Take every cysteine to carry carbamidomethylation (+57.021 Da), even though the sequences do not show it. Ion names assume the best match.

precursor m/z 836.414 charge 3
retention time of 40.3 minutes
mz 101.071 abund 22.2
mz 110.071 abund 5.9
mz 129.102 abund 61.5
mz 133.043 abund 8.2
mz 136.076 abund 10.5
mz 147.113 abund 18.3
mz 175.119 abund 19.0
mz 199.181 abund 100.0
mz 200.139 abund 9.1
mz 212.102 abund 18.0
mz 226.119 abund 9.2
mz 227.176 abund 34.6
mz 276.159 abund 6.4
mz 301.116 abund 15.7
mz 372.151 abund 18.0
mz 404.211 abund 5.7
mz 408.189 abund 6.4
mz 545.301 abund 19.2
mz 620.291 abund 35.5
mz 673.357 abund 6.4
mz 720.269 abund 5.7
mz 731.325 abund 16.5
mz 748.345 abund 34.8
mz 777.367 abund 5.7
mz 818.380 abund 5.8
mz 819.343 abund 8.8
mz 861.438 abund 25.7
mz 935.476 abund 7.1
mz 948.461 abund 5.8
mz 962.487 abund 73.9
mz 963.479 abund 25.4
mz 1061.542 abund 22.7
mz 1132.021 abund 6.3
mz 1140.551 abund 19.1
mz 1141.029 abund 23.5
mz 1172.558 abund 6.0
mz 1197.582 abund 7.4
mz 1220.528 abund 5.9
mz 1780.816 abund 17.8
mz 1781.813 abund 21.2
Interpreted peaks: 199.181 a2 | 962.487 y8 | 129.102 y1-H2O | 620.291 y5 | 748.345 y6 | 227.176 b2 | 861.438 y7 | 1061.542 y9 | 101.071 immonium Q | 1781.813 y15 isotope | 1140.551 y20 2+ | 147.113 y1 | 212.102 internal PN | 372.151 internal GENA | 1780.816 y15 | 731.325 y6-NH3 | 301.116 internal GEN | 136.076 immonium Y | 200.139 internal AK | 133.043 immonium C(cam) | 935.476 b17-NH3 2+ | 276.159 y2 | 1132.021 y20-NH3 2+ | 1172.558 y10-NH3 | 404.211 y3
Shortlist: {"ILGENAKPNYGCQVTIQSEQEK picked at isotope +1": "likely, 80%", "something unlisted": "long shot, 20%"}
Measured neutral mass: 2506.220 Da (M+1 peak)

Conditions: The sample originates from Homo sapiens. Recorded for this sample: material: liver tissue; method: LC-MS/MS, Q Exactive HF. For digestion, trypsin was used. MS2 fragmentation method: HCD.